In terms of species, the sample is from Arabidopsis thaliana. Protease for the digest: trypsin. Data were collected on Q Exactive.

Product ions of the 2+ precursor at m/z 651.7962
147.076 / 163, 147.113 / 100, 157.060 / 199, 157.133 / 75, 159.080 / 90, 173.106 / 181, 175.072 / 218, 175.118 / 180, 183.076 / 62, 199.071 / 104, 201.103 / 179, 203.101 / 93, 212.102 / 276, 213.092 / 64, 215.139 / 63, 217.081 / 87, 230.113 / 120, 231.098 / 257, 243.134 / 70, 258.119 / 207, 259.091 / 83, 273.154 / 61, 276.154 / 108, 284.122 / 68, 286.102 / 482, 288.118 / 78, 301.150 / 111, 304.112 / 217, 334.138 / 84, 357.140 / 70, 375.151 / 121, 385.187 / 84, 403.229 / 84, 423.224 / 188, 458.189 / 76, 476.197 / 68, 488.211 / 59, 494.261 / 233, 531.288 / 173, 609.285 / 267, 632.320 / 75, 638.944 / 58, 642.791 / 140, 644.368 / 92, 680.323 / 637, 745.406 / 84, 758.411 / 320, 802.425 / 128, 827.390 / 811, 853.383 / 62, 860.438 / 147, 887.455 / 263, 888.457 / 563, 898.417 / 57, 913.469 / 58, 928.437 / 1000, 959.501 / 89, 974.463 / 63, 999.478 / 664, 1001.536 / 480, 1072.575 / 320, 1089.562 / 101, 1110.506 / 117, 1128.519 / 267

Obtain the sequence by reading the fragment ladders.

The uncharged mass of the precursor at m/z 651.7962 (2+) is 1301.578 Da.

y series, reading in from the C-terminus, initial value water plus a proton (19.018):
y1 147.113: +128.095 = K
y2 276.154: +129.041 = E
y3 423.224: +147.070 = F
y4 494.261: +71.037 = A
y5 609.285: +115.024 = D
y6 680.323: +71.038 = A
y7 827.390: +147.067 = F
y8 928.437: +101.047 = T
y9 999.478: +71.041 = A
y10 1128.519: +129.041 = E
From the last y ion to the intact peptide (MH+): 174.07 = tentatively A + C, or S + S, order unknown

The b ions, taken from the N-terminus, build up from a proton (1.007):
b2 175.072: +174.065 = tentatively A + C, or S + S, order unknown
b3 304.112: +129.040 = E
b4 375.151: +71.039 = A
b5 476.197: +101.046 = T

Result: (174.065 Da)EATFADAFEK, incomplete where a mass is shown.

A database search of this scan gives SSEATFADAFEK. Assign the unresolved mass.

SS weighs 174.064, for the gap of 174.065.
The peptide's calculated mass is 1301.578 Da.

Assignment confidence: 99%
Peak identities: a2+ 147.076, y1+ 147.113, b2-H2O+ 157.060, b2+ 175.072, internal SE-H2O 199.071, internal SE 217.081, y2+ 276.154, b3-H2O+ 286.102, internal SEA 288.118, b3+ 304.112, internal FAD 334.138, b4-H2O+ 357.140, b4+ 375.151, y3+ 423.224, b5-H2O+ 458.189, b5+ 476.197, y4+ 494.261, y5+ 609.285, p-H2O++ 642.791, y6+ 680.323, y7+ 827.390, y8+ 928.437, y9+ 999.478, y10-H2O+ 1110.506, y10+ 1128.519
Another precursor seems to contribute: ASAALENLQLDR (2+, m/z 650.85): y1+ 175.118, b3+ 230.113, b4+ 301.150, y3+ 403.229, y4+ 531.288, y5+ 644.368, y6+ 758.411, y7+ 887.455